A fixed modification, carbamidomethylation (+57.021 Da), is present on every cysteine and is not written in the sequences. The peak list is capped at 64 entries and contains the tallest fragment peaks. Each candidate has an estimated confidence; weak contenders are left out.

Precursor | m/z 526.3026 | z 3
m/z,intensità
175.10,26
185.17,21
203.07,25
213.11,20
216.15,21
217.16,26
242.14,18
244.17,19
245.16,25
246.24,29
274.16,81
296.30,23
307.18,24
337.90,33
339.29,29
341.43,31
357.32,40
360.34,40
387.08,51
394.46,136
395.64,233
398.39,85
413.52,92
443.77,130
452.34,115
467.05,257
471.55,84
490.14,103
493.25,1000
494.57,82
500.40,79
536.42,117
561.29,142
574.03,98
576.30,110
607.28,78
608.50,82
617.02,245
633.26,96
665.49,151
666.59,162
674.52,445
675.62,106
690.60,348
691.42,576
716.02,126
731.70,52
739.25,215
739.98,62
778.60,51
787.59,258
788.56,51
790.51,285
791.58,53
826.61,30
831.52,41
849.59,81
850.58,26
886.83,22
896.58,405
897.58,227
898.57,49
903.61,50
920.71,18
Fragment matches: {"246.24": "y2", "337.90": "b6^2", "360.34": "y3", "394.46": "b7^2", "395.64": "y7^2", "398.39": "b4", "452.34": "y8^2", "561.29": "b5", "576.30": "y5", "666.59": "b12^2 or y12-H2O^2", "674.52": "b6", "691.42": "y6", "716.02": "b13^2 or y13-H2O^2", "787.59": "b7", "788.56": "b7 M+1", "790.51": "y7", "791.58": "y7 M+1", "903.61": "y8"}
Putative IDs:
* KVAVYIIVDESNVK, 0.99
Calculated monoisotopic mass: 1575.8872 Da | Precursor error: -0.8 ppm | Matched intensity: 37% | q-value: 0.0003 | From protein: Protein FAM83G (FAM83G, A6ND36) | Position in protein: 200-213 | Taxon: Homo sapiens | Measured neutral mass: 1575.886 Da

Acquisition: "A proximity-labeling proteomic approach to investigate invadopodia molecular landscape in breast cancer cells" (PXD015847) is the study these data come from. Taxon: Homo sapiens. BioID proximity biotinylation was used to map the in-cell neighbours of the invadopodia protein Tks5 in MDA-MB-231 breast cancer cells seeded on gelatin. Biotinylated proteins captured from cells expressing full-length Tks5-BirA*, PX-domain-deleted Tks5-BirA* (short form, not localized to invadopodia) or BirA* alone were compared by label-free quantification, with biological duplicates each injected three times. enzyme=trypsin. Instrument: LTQ Orbitrap Velos. Fragment m/z values are accurate only to about 0.5.